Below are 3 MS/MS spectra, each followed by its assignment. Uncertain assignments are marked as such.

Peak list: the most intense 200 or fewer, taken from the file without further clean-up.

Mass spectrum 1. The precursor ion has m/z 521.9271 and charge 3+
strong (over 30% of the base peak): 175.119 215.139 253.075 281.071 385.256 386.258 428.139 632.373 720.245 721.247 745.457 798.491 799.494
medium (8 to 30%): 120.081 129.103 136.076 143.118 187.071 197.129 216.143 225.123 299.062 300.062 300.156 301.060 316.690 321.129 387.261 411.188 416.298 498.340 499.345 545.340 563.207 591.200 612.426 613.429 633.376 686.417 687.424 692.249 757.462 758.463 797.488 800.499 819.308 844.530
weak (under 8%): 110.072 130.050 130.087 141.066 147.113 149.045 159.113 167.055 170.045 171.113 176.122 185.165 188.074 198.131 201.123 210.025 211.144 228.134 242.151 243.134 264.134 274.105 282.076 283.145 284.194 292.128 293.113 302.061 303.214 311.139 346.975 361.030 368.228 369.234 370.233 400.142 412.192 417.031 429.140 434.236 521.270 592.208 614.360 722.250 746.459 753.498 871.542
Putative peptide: C(+39.99)HFYEVLSEIKR
Confidence: moderate
Not ruled out: none
Measured neutral mass: 1562.759 Da
Peaks accounted for: 110.072 imm. H, 120.081 imm. F, 136.076 imm. Y, 175.119 y1, 176.122 y1 13C, 201.123 LS internal, 215.139 EI-CO internal, 216.143 EI-CO internal 13C, 225.123 EI-H2O internal, 243.134 EI internal, 253.075 a2, 281.071 b2, 282.076 b2 13C, 283.145 FY-CO internal, 293.113 YE internal, 303.214 y2, 311.139 FY internal, 316.690 y5^2, 400.142 a3, 416.298 y3, 428.139 b3, 429.140 b3 13C, 545.340 y4, 563.207 a4, 591.200 b4, 592.208 b4 13C, 614.360 y5-H2O, 632.373 y5, 633.376 y5 13C, 692.249 a5, 720.245 b5, 721.247 b5 13C, 722.250 b5 13C2, 745.457 y6, 746.459 y6 13C, 819.308 b6, 844.530 y7

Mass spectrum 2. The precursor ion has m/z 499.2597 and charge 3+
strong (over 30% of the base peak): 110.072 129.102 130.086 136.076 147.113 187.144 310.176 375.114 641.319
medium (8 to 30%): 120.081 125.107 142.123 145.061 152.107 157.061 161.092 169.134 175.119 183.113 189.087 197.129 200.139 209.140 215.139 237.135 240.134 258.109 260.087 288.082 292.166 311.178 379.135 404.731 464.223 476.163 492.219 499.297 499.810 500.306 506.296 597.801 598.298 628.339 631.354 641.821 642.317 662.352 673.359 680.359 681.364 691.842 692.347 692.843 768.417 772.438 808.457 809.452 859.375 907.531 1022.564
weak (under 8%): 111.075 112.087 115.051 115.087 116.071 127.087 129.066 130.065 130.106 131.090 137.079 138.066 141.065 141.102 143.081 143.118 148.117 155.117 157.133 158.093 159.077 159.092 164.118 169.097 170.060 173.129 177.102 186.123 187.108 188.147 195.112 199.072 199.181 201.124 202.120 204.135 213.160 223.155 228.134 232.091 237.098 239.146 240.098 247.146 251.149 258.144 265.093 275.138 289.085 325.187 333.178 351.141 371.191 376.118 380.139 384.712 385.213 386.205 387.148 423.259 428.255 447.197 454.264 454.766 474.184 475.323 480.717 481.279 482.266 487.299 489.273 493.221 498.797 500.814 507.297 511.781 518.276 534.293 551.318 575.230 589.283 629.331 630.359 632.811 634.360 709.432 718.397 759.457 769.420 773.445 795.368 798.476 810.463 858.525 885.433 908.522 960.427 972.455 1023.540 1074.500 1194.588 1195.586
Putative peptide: LTSD(+57.02)DVKEQIYK
Confidence: weak
Not ruled out: LTSDD(+57.02)VKEQIYK - very weak
Localization is not certain.
Measured neutral mass: 1494.757 Da
Peaks accounted for, assuming the first: 129.102 y1-H2O, 130.086 y1-NH3, 130.106 y1-H2O 13C, 131.090 y1-NH3 13C, 136.076 imm. Y, 137.079 imm. Y 13C, 147.113 y1, 148.117 y1 13C, 187.144 a2, 188.147 a2 13C, 197.129 b2-H2O, 215.139 b2, 292.166 y2-H2O, 310.176 y2, 311.178 y2 13C, 371.191 EQI internal, 375.114 SD(+57.02)D internal, 376.118 SD(+57.02)D internal 13C, 386.205 KEQ internal, 387.148 D(+57.02)DV internal, 404.731 y6^2, 423.259 y3, 454.264 y7^2, 454.766 y7^2 13C, 464.223 b8-H2O^2, 474.184 SD(+57.02)DV internal, 476.163 TSD(+57.02)D internal, 511.781 y8^2, 534.293 y4-NH3, 551.318 y4, 589.283 y9-NH3^2, 597.801 y9^2, 598.298 y9^2 13C, 632.811 y10-NH3^2, 641.319 y10^2, 641.821 y10^2 13C, 642.317 y10^2 13C2, 662.352 y5-H2O, 680.359 y5, 681.364 y5 13C, 691.842 y11^2, 692.347 y11^2 13C, 692.843 y11^2 13C2, 808.457 y6, 907.531 y7, 1194.588 y9, 1195.586 y9 13C

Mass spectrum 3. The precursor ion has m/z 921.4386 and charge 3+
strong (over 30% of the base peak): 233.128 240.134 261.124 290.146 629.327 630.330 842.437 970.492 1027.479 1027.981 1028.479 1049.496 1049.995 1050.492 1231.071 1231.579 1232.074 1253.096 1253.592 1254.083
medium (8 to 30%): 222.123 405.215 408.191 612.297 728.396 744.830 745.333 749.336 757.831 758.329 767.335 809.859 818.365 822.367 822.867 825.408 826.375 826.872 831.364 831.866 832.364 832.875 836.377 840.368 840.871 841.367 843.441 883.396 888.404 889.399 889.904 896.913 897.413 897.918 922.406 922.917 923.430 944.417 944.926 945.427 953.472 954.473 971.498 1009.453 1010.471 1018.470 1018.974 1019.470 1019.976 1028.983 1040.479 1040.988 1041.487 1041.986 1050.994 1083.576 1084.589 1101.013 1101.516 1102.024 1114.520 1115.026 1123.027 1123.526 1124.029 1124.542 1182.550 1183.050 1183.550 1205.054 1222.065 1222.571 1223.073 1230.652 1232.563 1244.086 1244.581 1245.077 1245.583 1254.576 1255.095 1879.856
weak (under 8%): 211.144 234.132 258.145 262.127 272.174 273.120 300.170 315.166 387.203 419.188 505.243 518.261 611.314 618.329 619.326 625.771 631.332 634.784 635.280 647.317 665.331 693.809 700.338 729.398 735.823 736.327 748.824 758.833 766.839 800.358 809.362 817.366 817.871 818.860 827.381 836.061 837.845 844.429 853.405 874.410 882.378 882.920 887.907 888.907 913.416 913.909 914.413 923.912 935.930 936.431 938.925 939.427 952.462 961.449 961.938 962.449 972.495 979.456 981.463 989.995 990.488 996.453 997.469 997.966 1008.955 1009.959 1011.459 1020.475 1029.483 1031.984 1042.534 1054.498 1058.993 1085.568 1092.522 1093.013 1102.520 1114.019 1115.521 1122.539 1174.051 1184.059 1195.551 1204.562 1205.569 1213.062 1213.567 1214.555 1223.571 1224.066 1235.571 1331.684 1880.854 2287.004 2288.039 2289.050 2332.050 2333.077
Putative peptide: EKPYFPIPEEYTFIQNVPLEDR and a calcium ion in place of two protons (+37.947 Da), position not fixed by the fragments
Confidence: strong
Not ruled out: none
Measured neutral mass: 2761.294 Da
Peaks accounted for: 211.144 PI internal, 233.128 PY-CO internal, 234.132 PY-CO internal 13C, 240.134 b2-H2O, 258.145 b2, 261.124 PY internal, 262.127 PY internal 13C, 273.120 y2-NH3, 290.146 y2, 315.166 y5^2, 408.191 PYF internal, 419.188 y3, 505.243 PYFP internal, 518.261 b4, 611.314 y5-H2O, 612.297 y5-NH3, 618.329 PYFPI internal, 625.771 b10-H2O^2, 629.327 y5, 630.330 y5 13C, 631.332 y5 13C2, 634.784 b10^2, 635.280 b10^2 13C, 647.317 b5-H2O, 665.331 b5, 728.396 y6, 729.398 y6 13C, 757.831 b12-H2O^2, 758.329 b12-H2O^2 13C, 758.833 b12-H2O^2 13C2, 766.839 b12^2, 767.335 b12^2 13C, 822.367 y13-H2O^2, 822.867 y13-H2O^2 13C, 825.408 y7-NH3, 831.364 y13^2, 831.866 y13^2 13C, 832.364 y13^2 13C2, 840.368 b13^2, 840.871 b13^2 13C, 841.367 b13^2 13C2, 842.437 y7, 843.441 y7 13C, 887.907 b14-H2O^2, 888.404 b14-NH3^2, 888.907 b14-NH3^2 13C, 896.913 b14^2, 897.413 b14^2 13C, 897.918 b14^2 13C2, 944.417 y15^2, 944.926 y15^2 13C, 945.427 y15^2 13C2, 953.472 y8-NH3, 954.473 y8-NH3 13C, 970.492 y8, 971.498 y8 13C, 972.495 y8 13C2, 1008.955 b16-H2O^2, 1009.453 b16-NH3^2, 1009.959 b16-NH3^2 13C, 1040.479 y17-H2O^2, 1040.988 y17-NH3^2, 1041.487 y17-NH3^2 13C, 1041.986 y17-NH3^2 13C2, 1049.496 y17^2, 1049.995 y17^2 13C, 1050.492 y17^2 13C2, 1050.994 y17^2 13C3, 1058.993 b17-NH3^2, 1083.576 y9, 1084.589 y9 13C, 1114.019 y18-H2O^2, 1114.520 y18-H2O^2 13C, 1115.026 y18-H2O^2 13C2, 1115.521 y18-H2O^2 13C3, 1123.027 y18^2, 1123.526 y18^2 13C, 1124.029 y18^2 13C2, 1195.551 y19-H2O^2, 1204.562 y19^2, 1205.054 y19^2 13C, 1230.652 y10, 1244.086 y20-H2O^2, 1244.581 y20-NH3^2, 1245.077 y20-NH3^2 13C, 1245.583 y20-NH3^2 13C2, 1253.096 y20^2, 1253.592 y20^2 13C, 1254.083 y20^2 13C2, 1254.576 y20^2 13C3, 1331.684 y11

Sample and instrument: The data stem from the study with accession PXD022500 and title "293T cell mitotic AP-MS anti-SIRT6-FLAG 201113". Sample species: Homo sapiens. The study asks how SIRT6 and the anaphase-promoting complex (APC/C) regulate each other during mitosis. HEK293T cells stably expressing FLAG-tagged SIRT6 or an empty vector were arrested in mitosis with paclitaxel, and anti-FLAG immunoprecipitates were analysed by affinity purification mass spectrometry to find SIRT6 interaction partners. The proteins were cleaved with trypsin. The instrument was Q Exactive HF, and the fragmentation method was HCD.